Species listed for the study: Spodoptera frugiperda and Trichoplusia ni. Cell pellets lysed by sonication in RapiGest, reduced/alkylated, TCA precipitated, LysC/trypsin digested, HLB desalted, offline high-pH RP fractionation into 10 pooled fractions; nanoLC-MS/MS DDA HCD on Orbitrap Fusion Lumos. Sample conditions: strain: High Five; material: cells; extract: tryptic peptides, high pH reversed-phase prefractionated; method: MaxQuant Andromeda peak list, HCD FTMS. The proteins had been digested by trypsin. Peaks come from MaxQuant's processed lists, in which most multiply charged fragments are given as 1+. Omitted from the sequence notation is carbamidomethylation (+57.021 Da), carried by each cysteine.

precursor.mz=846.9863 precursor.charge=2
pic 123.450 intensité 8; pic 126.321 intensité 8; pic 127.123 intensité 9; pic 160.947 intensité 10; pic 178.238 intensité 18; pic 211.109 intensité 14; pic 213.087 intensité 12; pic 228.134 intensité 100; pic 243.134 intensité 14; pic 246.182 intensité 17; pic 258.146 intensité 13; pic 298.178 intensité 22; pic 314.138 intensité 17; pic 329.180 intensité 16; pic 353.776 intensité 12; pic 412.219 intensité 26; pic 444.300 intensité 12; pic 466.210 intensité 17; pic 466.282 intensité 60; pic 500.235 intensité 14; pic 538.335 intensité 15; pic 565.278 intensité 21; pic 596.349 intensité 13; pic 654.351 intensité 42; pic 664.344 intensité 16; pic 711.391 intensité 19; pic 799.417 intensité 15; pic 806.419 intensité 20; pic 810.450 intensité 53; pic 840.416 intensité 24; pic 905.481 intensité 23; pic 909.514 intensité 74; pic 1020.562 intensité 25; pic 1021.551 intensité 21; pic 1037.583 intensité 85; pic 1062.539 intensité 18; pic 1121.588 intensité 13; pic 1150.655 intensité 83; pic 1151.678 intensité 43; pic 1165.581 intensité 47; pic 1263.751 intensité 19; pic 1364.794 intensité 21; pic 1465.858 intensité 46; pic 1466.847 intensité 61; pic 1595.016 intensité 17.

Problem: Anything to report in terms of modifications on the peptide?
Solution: No reportable modification.

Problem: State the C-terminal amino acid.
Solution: Lysine (K)

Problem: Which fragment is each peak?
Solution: 211.109 [b2-17] | 228.134 [b2] | 246.182 [y2] | 329.180 [b3] | 412.219 [b4-18] | 596.349 [y5] | 711.391 [y6] | 810.450 [y7] | 909.514 [y8] | 1020.562 [y9-17] | 1037.583 [y9] | 1150.655 [y10] | 1263.751 [y11] | 1364.794 [y12] | 1465.858 [y13]

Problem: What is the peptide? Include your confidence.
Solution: VQTTLLQVVDNHVVK
Certainty: 0.99

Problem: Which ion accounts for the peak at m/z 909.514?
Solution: m/z 909.514 is assigned as y8, that is, the last 8 residues (VVDNHVVK), charge 1+.

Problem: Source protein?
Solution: Large ribosomal subunit protein uL3m (LOC113493294, A0A7E5VFE7, Trichoplusia ni), residues 113 to 127.